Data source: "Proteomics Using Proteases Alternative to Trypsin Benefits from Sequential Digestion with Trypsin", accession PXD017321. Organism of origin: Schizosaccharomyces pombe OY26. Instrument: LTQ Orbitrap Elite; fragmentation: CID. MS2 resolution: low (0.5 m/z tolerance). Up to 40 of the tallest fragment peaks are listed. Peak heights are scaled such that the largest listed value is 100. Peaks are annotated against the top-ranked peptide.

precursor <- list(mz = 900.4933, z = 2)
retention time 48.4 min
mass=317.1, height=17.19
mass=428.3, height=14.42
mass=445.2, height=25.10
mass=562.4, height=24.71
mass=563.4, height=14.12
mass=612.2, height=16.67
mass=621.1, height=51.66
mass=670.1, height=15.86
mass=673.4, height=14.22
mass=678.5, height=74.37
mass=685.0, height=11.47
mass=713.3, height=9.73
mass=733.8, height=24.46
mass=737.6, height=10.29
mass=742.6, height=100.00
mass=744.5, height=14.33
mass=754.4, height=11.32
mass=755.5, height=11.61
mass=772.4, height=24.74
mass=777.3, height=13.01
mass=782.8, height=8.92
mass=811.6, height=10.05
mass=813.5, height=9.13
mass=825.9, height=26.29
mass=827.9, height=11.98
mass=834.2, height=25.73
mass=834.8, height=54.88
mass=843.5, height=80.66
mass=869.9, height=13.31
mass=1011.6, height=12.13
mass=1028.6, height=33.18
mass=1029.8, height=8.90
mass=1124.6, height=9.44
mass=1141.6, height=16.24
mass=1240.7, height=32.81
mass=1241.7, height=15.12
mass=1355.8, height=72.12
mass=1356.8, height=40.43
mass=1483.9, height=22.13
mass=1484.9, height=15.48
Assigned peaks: y3 317.1 | y4-NH3 428.3 | y4 445.2 | b11^2 621.1 | b6 673.4 | b12^2 678.5 | a7 744.5 | b7-H2O or y7-H2O 754.4 | b7-NH3 or y7-NH3 755.5 | b7 or y7 772.4 | y15-H2O^2 834.2 | b15^2 834.8 | y15^2 843.5 | b9-NH3 or y9-NH3 1011.6 | y9 1028.6 | y9 isotope 1029.8 | b10-NH3 1124.6 | b10 1141.6 | b11 1240.7 | b11 isotope 1241.7 | b12 1355.8 | b12 isotope 1356.8 | b13 1483.9 | b13 isotope 1484.9
Likeliest peptide: DAMRAKVQKLVDKPSN (99%)
Chemical formula: C76H134N24O24S
Calculated monoisotopic mass: 1798.9724 Da
Error: -0.2 ppm
Protein: Protein hob3 (hob3, Q9UUM7)
Position in protein: 143-158
Species: Schizosaccharomyces pombe
Measured neutral mass: 1798.972 Da
Stretches of unproven order: A2-K6, Q8-L10, P14-S15